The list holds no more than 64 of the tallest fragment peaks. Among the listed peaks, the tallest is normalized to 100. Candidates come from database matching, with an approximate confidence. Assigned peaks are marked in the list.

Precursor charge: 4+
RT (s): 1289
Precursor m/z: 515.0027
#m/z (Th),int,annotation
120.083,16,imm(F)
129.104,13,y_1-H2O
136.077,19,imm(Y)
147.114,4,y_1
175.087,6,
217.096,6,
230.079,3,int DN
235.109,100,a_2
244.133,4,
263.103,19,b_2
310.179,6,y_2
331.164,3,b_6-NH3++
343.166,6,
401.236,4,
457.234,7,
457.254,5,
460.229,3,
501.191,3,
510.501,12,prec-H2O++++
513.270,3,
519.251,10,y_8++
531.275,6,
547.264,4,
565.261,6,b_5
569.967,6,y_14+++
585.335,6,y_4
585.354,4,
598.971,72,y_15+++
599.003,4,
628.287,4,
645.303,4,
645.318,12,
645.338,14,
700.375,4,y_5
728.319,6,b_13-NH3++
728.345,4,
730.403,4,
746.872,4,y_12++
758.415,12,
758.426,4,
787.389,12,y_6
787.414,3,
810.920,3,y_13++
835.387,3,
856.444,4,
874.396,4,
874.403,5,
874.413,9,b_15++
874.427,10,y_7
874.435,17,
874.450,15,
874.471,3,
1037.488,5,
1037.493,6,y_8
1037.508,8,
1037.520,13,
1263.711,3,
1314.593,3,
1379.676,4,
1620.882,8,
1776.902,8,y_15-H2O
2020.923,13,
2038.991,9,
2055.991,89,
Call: DFSSKLDNIYSSDKFYK
Reliability: 99%
Formula: C94H137N21O31
Theoretical neutral mass: 2055.9789 Da
Error: +1.3 ppm
Bond coverage: 11 of 16
From protein: Apolipoprotein B-100 (APOB, P04114)
Position in protein: 1765-1781
Organism: Homo sapiens
Observed mass: 2055.982 Da

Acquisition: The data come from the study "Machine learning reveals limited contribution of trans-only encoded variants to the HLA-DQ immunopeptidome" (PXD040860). This sample is of Homo sapiens origin. Experimental condition: run type: fraction series; strain: IHW09023; material: HLA-homozygous B lymphoblastoid cells; medium: RPMI with 15% fetal bovine serum and sodium pyruvate; extract: HLA-DQ-bound peptides (SPVL3 antibody affinity eluate); fraction: RP-HPLC fraction 21. The peptides were measured without protease digestion. Acquired on TripleTOF 5600.